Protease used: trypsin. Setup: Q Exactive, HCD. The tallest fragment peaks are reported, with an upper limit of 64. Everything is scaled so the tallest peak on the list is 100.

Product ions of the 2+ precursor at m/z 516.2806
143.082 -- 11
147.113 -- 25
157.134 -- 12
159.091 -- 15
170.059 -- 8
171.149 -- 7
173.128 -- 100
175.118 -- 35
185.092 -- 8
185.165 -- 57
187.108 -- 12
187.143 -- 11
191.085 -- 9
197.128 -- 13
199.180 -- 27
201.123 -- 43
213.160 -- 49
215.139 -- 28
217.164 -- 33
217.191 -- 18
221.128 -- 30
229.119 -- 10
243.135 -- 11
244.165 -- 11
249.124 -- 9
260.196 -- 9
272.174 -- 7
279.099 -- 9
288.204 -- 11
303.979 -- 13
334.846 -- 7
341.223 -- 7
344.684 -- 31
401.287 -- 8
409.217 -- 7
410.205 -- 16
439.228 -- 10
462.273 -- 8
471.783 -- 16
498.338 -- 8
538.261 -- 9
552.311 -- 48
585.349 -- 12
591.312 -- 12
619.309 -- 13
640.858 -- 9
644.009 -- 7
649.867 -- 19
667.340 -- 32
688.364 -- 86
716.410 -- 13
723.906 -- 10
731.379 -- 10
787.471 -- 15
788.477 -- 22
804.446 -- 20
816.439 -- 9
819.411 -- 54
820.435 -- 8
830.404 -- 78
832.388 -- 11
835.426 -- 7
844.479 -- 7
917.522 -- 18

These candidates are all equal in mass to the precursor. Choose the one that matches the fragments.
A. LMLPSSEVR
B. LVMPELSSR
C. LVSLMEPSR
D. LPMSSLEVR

Answer: B

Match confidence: very high, 98%
Annotated peaks: 175.118 y1, 185.165 a2, 213.160 b2, 344.684 y6++, 410.205 y7++, 462.273 y4, 591.312 y5, 688.364 y6, 819.411 y7
Probable co-eluting peptide: SLYDLYTR, charge 2, m/z 515.76; its peaks: 201.123 b2, 439.228 y3, 552.311 y4, 667.340 y5, 830.404 y6